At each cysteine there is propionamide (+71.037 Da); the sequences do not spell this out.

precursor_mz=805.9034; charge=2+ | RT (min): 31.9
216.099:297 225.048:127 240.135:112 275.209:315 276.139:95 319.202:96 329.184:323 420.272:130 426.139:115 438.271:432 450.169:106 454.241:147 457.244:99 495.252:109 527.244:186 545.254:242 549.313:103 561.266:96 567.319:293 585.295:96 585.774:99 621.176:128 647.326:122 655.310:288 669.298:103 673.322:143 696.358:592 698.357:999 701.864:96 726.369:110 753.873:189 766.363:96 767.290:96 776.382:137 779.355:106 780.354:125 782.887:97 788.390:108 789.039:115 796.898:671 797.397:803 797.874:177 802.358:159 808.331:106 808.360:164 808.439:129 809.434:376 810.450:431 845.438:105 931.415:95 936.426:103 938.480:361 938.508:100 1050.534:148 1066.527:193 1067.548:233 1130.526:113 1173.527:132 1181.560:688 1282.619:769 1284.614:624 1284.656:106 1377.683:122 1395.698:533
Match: SQLTDQELEEYKK
Confidence in the match: 0.99
PTMs: none
Precursor error: +5.4 ppm
Matched intensity: 63%
Bonds covered: 10 of 12
Source protein: Beta-adducin (ADD2, P35612)
Residues: 558-570
Observed mass: 1609.792 Da
Cleavage: one end was not made by the enzyme
Annotation: b2 at 216.099, y2 at 275.209, b3 at 329.184, y3 at 438.271, b5-H2O at 527.244, b5 at 545.254, y4-H2O at 549.313, y4 at 567.319, b6-H2O at 655.310, b6 at 673.322, y5 at 696.358, y11 2+ at 698.357, y12-NH3 2+ at 753.873, parent-H2O 2+ at 796.898, parent-NH3 2+ at 797.397, b7 at 802.358, y6 at 809.434, y7 at 938.480, y8 at 1066.527, b10 at 1173.527, y9 at 1181.560, y10 at 1282.619, y11-H2O at 1377.683, y11 at 1395.698

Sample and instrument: This one is from Homo sapiens. Sample details: material: cerebral cortex; clinical group: chronic traumatic encephalopathy; extract: sarkosyl-insoluble fraction. The protease used was trypsin. Data acquired on timsTOF Pro.